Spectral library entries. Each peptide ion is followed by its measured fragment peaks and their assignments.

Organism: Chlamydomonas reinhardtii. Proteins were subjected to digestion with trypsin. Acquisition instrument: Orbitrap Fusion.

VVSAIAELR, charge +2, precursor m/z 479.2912
{120.081, 3},{127.086, 3},{147.113, 3},{150.789, 4},{152.057, 10}
{155.081, 3},{169.097, 7} (internal-VS-H2O),{171.149, 46} (a_2),{175.119, 8} (y_1),{187.108, 11} (internal-VS)
{199.144, 14} (b_2),{215.102, 12},{245.076, 4},{260.197, 5},{268.165, 5} (b_3-H2O)
{272.160, 4} (internal-SAI),{272.697, 3},{276.740, 4},{286.175, 4} (b_3),{288.203, 12} (y_2)
{315.111, 6},{339.203, 4} (b_4-H2O),{344.172, 3},{361.197, 4},{377.079, 3}
{385.207, 4} (internal-AIAE),{417.244, 4} (y_3),{430.302, 6},{439.230, 4},{474.283, 5}
{484.275, 3},{488.283, 17} (y_4),{500.235, 5},{511.207, 3},{522.161, 3}
{543.386, 4},{568.271, 5},{573.349, 6},{587.584, 3},{601.367, 13} (y_5)
{607.139, 3},{614.423, 7},{616.993, 3},{628.837, 3},{644.386, 6}
{663.015, 3},{672.403, 8} (y_6),{687.402, 3},{727.408, 3},{742.409, 3} (y_7-NH3)
{743.466, 11},{755.405, 4},{759.435, 100} (y_7),{786.935, 3},{804.417, 7}
{817.046, 3},{821.217, 3},{824.070, 3},{850.961, 3},{858.494, 19}
{861.438, 20},{883.934, 3},{927.224, 3},{951.662, 3}
Certainty: 0.99